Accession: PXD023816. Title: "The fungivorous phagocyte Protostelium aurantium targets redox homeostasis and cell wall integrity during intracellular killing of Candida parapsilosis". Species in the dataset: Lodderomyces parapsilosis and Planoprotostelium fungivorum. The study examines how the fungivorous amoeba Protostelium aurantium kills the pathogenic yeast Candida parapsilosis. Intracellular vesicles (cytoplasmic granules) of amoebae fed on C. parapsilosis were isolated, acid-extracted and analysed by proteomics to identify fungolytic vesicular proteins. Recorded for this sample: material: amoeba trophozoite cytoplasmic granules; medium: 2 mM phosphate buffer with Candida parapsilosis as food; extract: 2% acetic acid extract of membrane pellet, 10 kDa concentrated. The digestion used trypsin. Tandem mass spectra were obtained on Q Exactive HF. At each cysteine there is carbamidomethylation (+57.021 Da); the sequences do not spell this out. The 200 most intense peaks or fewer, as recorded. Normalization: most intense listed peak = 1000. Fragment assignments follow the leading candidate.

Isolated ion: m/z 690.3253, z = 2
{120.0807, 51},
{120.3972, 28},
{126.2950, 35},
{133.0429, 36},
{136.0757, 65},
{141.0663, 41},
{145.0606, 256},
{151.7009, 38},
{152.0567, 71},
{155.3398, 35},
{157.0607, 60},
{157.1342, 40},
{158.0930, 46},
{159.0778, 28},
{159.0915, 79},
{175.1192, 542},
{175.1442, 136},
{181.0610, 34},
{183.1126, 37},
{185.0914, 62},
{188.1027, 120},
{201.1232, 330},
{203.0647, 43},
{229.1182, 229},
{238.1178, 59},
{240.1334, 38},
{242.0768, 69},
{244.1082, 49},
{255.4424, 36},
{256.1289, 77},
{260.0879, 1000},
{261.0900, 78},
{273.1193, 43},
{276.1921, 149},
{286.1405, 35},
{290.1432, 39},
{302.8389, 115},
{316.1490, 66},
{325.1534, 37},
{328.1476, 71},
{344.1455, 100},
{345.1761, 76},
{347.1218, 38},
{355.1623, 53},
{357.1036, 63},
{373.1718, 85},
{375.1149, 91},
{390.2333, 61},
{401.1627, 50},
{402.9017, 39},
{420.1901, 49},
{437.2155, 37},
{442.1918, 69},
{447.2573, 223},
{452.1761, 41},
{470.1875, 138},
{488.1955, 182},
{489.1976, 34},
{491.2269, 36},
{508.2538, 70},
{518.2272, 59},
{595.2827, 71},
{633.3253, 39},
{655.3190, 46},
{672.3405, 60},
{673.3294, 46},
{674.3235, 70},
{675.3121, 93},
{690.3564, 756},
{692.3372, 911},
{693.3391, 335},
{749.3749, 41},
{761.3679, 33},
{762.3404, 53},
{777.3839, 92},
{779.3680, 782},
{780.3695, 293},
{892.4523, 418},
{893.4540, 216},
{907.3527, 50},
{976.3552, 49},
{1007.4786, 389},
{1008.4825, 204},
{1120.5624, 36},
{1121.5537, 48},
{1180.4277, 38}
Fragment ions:
120.0807,immonium F
141.0663,internal SA-H2O
145.0606,b2
158.0930,y1-NH3
159.0778,internal SA
175.1192,y1
183.1126,internal LS-H2O
185.0914,internal SP
201.1232,internal LS
229.1182,internal DL
238.1178,internal PSA-H2O
242.0768,b3-H2O
256.1289,internal PSA
260.0879,b3
261.0900,b3 isotope
273.1193,y2-NH3
286.1405,internal GDL
290.1432,y2
316.1490,internal DLS
344.1455,internal DLD
345.1761,a4
355.1623,b4-H2O
373.1718,b4
420.1901,y3-NH3
437.2155,y3
470.1875,b5-H2O
488.1955,b5
489.1976,b5 isotope
491.2269,y4-NH3
508.2538,y4
518.2272,internal PSAFD
595.2827,y5
674.3235,y6-H2O
675.3121,y6-NH3
692.3372,y6
693.3391,y6 isotope
762.3404,y7-NH3
779.3680,y7
780.3695,y7 isotope
892.4523,y8
893.4540,y8 isotope
1007.4786,y9
1008.4825,y9 isotope
1120.5624,y10
Putative IDs:
- SGDLDLSPSAFDR, 0.99
PTMs: none; Formula: C58H90N16O23; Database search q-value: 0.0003; Protein: Chitin-binding type-1 domain-containing protein (PROFUN_02141, A0A2P6NZ88); Position in protein: 480-492; Precursor neutral mass: 1378.636 Da